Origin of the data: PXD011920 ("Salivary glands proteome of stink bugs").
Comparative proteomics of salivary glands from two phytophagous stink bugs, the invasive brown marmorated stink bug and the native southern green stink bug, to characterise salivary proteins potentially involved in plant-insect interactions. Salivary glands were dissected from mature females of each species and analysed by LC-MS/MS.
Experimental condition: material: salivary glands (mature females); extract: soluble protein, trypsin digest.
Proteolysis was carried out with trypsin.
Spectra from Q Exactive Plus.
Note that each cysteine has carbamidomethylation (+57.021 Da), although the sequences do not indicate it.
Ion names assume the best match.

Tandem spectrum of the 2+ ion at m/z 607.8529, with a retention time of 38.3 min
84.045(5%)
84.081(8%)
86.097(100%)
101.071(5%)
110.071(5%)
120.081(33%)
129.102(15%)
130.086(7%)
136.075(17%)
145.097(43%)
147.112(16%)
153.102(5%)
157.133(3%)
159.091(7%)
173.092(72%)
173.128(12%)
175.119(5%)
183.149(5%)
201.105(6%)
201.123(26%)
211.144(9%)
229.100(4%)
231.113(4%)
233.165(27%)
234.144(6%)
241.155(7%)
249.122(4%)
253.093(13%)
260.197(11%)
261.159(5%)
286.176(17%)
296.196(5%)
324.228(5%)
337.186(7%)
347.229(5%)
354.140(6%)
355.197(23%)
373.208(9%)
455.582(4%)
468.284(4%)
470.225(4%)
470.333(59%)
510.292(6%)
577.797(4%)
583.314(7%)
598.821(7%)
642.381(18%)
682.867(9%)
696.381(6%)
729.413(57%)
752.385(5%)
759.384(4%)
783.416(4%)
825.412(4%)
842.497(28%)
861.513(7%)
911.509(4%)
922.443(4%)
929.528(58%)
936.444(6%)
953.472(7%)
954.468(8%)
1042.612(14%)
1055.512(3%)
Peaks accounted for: 147.112 is y1, 260.197 is y2, 470.333 is y4, 642.381 is y6, 729.413 is y7, 842.497 is y8, 929.528 is y9, 1042.612 is y10, 173.092 is b2, 286.176 is b3, 373.208 is b4, 129.102 is y1-H2O, 130.086 is y1-NH3, 355.197 is b4-H2O, 468.284 is b5-H2O, 145.097 is a2, 173.128 is internal LS-CO, 183.149 is internal PL-CO, 201.123 is internal LS, 211.144 is internal PL, 324.228 is internal PLL, 84.081 is immonium K-NH3, 86.097 is immonium L/I
First choice: TALSLSGDPLLK
Certainty: confident
Formula: C54H95N13O18 | Theoretical neutral mass: 1213.6918 Da | Mass error: -0.5 ppm | Share of listed intensity explained: 68% | Bonds covered: 8 of 11